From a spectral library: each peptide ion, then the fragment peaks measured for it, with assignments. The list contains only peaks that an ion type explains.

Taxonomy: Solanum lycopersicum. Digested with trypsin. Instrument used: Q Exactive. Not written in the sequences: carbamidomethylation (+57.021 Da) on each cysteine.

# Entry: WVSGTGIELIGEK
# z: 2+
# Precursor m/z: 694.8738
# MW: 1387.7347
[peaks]
129.1023 0.08 "y1-H2O"
147.1128 0.08 "y1"
159.0916 0.36 "imm. W"
258.1604 1.00 "a2"
286.1550 0.18 "b2"
333.1770 0.18 "y3"
446.2607 0.14 "y4"
559.3443 0.13 "y5"
688.3876 0.13 "y6"
858.4943 0.16 "y8"
1016.5615 0.14 "y10"
1085.5884 0.07 "y11-H2O"
1103.5939 0.75 "y11"
1202.6608 0.11 "y12"
$$$$
Confidence: 99%

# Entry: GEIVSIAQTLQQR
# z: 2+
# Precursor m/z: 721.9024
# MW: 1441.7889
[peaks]
158.0923 0.09 "y1-NH3"
173.1289 0.05 "int(SI-CO)"
175.1190 0.14 "y1"
187.0713 0.29 "b2"
187.1079 0.06 "int(VS)"
201.1239 0.08 "int(SI)"
272.1594 0.12 "a3"
300.1558 0.49 "b3"
303.1767 0.09 "y2"
371.2309 0.07 "a4"
399.2256 0.06 "b4"
431.2371 0.13 "y3"
468.2448 0.06 "b5-H2O"
544.3205 0.14 "y4"
645.3692 0.19 "y5"
756.3970 0.07 "y6-NH3"
773.4259 0.40 "y6"
827.4396 0.06 "y7-NH3"
844.4637 1.00 "y7"
957.5479 0.33 "y8"
1026.5612 0.05 "y9-H2O"
1044.5800 0.99 "y9"
1143.6503 0.29 "y10"
$$$$
Confidence: 99%

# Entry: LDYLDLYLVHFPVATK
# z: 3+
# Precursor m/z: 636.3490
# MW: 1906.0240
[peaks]
110.0713 0.07 "imm. H"
129.1021 0.11 "y1-H2O"
130.0862 0.07 "y1-NH3"
136.0758 1.00 "imm. Y"
147.1125 0.08 "y1"
201.1234 0.34 "a2"
229.1183 0.37 "b2"
230.1495 0.03 "y2-H2O"
248.1605 0.10 "y2"
249.1599 0.28 "y5-H2O^2"
251.1031 0.16 "int(DY-CO)"
277.1553 0.15 "int(YL)"
279.0970 0.14 "int(DY)"
285.1350 0.03 "int(HF)"
319.1959 0.13 "y3"
342.2035 0.03 "int(LDL)"
374.1710 0.03 "b3-H2O"
392.1820 0.33 "b3"
400.2283 0.04 "y7^2"
477.2712 0.03 "a4"
505.2634 0.12 "b4"
507.2078 0.07 "int(DYLD)"
515.3201 0.38 "y5"
587.8392 0.06 "y10^2"
662.3888 0.22 "y6"
701.8905 0.10 "y12^2"
799.4456 0.28 "y7"
888.4694 0.03 "y15-H2O^2"
898.5164 0.19 "y8"
1011.5988 0.17 "y9"
1174.6620 0.12 "y10"
1287.7489 0.03 "y11"
1402.7628 0.06 "y12"
$$$$
Confidence: 99%

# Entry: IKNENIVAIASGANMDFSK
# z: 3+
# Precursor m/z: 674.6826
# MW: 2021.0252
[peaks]
120.0810 0.16 "imm. F"
129.1025 0.41 "y1-H2O"
145.0607 0.10 "int(SG)"
147.1129 0.18 "y1"
157.1338 0.22 "int(AI-CO)"
185.1283 0.21 "int(AI)"
216.0982 0.10 "int(ASG)"
228.1344 0.08 "int(NI)"
234.1452 0.24 "y2"
244.0930 0.13 "int(NE)"
358.1360 0.09 "int(NEN)"
381.2142 0.39 "y3"
441.7587 0.10 "b8^2"
471.2202 0.14 "int(NENI)"
496.2409 0.34 "y4"
599.3151 0.25 "b5"
627.2809 0.28 "y5"
695.3755 0.10 "b6-NH3"
712.3992 0.50 "b6"
724.2904 0.08 "y6-NH3"
741.3219 0.30 "y6"
811.4666 0.26 "b7"
865.4785 0.14 "b8-NH3"
869.3821 0.57 "y8"
882.5036 1.00 "b8"
956.4146 0.91 "y9"
995.5973 0.15 "b9"
1009.4421 0.10 "y10-H2O"
1027.4496 0.65 "y10"
1140.5355 0.11 "y11"
1211.5693 0.14 "y12"
$$$$
Confidence: 99%